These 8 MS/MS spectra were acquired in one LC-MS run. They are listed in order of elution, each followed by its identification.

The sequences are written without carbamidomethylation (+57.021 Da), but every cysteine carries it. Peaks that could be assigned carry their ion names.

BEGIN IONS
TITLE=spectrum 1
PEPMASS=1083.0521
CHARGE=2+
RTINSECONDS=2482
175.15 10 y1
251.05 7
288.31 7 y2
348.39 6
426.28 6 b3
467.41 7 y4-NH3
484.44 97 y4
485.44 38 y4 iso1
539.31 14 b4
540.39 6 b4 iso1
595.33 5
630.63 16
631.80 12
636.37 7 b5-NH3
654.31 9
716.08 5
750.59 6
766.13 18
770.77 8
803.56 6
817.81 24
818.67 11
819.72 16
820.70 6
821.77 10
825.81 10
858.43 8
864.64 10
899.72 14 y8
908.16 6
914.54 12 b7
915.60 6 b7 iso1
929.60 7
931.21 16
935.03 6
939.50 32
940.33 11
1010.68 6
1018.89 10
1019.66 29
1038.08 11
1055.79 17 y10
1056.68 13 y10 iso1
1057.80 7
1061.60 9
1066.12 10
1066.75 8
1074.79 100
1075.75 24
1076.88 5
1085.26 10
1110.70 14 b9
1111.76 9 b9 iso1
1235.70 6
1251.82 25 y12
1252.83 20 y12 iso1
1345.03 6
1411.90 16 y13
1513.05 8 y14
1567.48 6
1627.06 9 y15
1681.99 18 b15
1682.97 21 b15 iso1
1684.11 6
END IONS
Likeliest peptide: KCHLNTCPVGVATQDPVLR
Probability: 99%
Chemical formula: C91H153N29O28S2 | Error: +0.7 ppm | Share of listed intensity explained: 43%

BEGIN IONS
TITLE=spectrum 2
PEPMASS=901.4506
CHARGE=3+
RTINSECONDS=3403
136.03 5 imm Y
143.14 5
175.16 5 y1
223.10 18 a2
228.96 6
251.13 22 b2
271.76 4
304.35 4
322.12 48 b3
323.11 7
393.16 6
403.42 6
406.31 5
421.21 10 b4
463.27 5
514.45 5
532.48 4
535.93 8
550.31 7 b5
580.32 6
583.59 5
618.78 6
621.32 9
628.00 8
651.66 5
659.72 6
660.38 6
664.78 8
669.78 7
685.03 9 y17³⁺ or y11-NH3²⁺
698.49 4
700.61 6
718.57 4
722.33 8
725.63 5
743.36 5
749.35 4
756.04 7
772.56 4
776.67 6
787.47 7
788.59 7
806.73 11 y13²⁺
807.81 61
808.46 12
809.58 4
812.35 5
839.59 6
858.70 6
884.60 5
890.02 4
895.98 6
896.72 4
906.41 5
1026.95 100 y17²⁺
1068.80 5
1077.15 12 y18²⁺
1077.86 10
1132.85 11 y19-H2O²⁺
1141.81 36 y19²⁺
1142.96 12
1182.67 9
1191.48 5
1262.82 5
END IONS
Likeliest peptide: SYAVETPVNEQVNLREENVQVER
Probability: 90%
Chemical formula: C114H184N34O42 | Error: -0.3 ppm | Share of listed intensity explained: 45%

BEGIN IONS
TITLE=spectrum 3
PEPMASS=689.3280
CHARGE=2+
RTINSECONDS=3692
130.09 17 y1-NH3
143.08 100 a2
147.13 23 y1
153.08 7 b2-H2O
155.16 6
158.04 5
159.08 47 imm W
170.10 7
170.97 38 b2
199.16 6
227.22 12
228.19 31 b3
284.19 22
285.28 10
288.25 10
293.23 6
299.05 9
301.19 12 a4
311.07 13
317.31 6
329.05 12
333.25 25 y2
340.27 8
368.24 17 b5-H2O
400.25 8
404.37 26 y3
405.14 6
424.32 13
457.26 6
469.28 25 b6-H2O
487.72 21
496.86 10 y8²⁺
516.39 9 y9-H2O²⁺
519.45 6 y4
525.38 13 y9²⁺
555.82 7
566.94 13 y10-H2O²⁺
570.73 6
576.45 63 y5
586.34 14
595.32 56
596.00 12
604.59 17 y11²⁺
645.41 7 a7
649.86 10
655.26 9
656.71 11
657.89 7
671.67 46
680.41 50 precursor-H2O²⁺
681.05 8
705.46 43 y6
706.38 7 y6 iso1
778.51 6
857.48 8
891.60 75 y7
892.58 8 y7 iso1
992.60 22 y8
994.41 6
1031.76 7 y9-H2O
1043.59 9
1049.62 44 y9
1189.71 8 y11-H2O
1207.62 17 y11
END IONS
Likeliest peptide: GLGTGTWEGDAWK
Probability: 99%
Chemical formula: C62H88N16O20 | Error: +3.9 ppm | Share of listed intensity explained: 66%

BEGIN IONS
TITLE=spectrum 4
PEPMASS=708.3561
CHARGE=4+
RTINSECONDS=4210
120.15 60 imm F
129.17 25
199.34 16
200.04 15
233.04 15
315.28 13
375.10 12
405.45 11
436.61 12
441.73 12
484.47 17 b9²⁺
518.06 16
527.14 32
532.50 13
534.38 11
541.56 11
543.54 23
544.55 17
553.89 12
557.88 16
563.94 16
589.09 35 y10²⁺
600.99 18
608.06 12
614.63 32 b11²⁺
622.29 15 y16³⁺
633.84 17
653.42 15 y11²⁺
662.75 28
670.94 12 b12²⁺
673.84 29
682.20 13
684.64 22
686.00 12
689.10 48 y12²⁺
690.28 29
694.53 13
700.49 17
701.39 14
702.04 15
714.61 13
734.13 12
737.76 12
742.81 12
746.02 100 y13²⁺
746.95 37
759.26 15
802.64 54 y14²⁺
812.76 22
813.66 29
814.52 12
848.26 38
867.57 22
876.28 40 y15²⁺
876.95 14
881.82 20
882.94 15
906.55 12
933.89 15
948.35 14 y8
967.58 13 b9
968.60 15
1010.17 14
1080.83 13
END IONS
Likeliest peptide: IGQIHYTPGLFLNAELDKASEDNER
Probability: 99%
Chemical formula: C124H192N34O42 | Error: +0.7 ppm | Share of listed intensity explained: 34% | Protein: Phosphatidylserine decarboxylase proenzyme (psd, A0AAX3WEI2) | Protein's organism: Methylorubrum extorquens

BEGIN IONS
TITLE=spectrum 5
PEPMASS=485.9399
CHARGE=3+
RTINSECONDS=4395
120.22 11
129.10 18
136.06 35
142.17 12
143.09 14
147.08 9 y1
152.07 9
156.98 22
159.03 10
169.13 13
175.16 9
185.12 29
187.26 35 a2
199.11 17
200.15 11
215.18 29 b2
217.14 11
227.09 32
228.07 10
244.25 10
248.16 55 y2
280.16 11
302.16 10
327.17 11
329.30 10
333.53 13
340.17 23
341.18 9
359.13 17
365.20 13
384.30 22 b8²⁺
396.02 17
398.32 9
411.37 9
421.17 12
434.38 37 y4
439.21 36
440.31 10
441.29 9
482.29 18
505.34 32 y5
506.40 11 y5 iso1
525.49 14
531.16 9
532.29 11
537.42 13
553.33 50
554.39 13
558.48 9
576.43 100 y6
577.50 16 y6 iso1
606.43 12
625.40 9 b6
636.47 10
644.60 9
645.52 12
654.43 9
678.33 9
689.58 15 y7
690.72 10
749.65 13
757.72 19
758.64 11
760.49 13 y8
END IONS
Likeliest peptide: LTPELAAAIAAADTK
Probability: 99%
Chemical formula: C64H110N16O22 | Error: -0.1 ppm | Share of listed intensity explained: 34%

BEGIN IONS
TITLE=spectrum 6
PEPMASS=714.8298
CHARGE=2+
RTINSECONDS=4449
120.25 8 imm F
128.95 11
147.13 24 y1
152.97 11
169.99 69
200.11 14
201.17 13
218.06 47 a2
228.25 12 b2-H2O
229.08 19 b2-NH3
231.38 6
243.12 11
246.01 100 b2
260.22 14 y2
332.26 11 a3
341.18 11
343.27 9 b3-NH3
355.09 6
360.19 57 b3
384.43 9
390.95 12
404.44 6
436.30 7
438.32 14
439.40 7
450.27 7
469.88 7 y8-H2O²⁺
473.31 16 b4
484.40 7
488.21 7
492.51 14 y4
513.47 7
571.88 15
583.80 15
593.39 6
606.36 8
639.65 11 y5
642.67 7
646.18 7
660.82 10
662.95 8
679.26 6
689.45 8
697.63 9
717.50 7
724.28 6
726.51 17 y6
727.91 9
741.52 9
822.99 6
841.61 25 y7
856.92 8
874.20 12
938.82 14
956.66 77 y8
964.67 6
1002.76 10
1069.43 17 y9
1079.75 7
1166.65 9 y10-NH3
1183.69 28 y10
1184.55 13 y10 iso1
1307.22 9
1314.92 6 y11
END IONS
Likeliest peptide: NMNIDDSFTMLK
Probability: 99%
Chemical formula: C60H97N15O21S2 | Error: +1.8 ppm | Share of listed intensity explained: 55%

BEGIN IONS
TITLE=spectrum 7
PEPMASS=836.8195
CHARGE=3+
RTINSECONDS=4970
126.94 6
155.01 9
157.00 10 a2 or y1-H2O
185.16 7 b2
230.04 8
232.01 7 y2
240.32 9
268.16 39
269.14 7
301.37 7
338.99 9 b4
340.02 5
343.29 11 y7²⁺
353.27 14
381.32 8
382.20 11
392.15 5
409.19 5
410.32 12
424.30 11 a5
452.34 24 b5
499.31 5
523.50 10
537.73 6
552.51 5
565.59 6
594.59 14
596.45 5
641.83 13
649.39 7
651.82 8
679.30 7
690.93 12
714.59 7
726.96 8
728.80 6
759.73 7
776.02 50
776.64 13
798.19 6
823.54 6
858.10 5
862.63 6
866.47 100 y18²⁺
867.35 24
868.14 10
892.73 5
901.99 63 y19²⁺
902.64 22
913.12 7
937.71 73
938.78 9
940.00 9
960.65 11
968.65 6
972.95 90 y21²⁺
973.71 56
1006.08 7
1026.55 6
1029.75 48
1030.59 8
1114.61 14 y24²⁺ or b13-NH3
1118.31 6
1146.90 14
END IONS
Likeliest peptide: ALPGLIAAAPQAGAPRPEAALGLGLGR
Probability: 90%
Chemical formula: C112H190N34O31 | Error: +1.2 ppm | Share of listed intensity explained: 34%

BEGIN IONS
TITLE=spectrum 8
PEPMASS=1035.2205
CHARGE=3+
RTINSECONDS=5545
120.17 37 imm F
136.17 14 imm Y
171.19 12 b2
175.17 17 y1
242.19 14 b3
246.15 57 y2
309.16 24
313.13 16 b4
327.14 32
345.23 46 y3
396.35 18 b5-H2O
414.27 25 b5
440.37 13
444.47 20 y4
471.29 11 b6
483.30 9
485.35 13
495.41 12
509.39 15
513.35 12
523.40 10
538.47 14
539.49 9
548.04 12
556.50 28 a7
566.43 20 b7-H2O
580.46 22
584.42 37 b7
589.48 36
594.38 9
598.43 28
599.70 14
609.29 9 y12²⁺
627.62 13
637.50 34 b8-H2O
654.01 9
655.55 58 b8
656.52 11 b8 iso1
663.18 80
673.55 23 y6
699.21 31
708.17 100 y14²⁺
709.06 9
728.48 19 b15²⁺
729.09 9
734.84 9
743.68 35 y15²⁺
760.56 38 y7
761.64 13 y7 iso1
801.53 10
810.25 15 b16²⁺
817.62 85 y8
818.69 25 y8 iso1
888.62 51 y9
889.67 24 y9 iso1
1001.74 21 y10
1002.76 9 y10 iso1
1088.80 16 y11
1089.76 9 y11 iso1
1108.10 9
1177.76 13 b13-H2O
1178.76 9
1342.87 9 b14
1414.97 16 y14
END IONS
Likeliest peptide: VAAATGLAPENVTFIYAPTQSLAGSTQVVAR
Probability: 99%
Chemical formula: C138H223N37O44 | Error: +1.5 ppm | Share of listed intensity explained: 68% | Protein: Methenyltetrahydromethanopterin cyclohydrolase (mch, A0A1P8QVI0) | Protein's organism: Methylorubrum extorquens

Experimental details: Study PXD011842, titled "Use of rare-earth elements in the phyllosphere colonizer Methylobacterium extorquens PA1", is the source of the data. The sample was sourced from Methylorubrum extorquens PA1. Conditions of this sample: strain: PA1; material: bacterial cells. The digesting enzyme was trypsin. MS/MS on Orbitrap Fusion, fragmentation by HCD. The fragment scans are low resolution (about ±0.5 m/z).